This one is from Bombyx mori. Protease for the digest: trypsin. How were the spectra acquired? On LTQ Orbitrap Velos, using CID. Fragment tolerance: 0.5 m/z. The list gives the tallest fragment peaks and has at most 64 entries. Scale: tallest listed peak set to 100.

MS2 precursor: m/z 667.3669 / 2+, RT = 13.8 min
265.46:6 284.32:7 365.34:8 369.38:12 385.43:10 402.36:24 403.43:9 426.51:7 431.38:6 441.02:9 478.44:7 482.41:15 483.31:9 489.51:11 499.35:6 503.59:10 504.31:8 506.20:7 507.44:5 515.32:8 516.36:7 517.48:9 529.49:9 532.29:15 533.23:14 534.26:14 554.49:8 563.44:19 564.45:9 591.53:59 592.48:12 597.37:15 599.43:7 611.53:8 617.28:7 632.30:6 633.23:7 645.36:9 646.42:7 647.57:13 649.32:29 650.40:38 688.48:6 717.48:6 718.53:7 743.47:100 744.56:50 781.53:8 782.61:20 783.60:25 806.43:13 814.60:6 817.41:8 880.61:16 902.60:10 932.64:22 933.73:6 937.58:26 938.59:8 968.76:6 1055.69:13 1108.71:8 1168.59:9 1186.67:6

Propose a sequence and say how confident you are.
LLGLGHPEDNIR
Reliability: very strong

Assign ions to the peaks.
284.32 b3, 369.38 a4, 385.43 y3-NH3, 402.36 y3, 403.43 y3 isotope, 426.51 a5, 441.02 y7++, 499.35 y4-H2O, 517.48 y4, 554.49 y10++, 591.53 b6, 592.48 b6 isotope, 646.42 y5, 688.48 b7, 743.47 y6, 744.56 y6 isotope, 880.61 y7, 932.64 b9, 933.73 b9 isotope, 937.58 y8, 938.59 y8 isotope

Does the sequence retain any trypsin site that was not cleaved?
No missed sites.

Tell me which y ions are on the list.
y3, y4, y5, y6, y7, y8 and y10.

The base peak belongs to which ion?
Ion: y6. m/z: 743.47. Corresponds to the last 6 residues (PEDNIR), charge 1+.

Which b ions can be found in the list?
b3, b6, b7 and b9.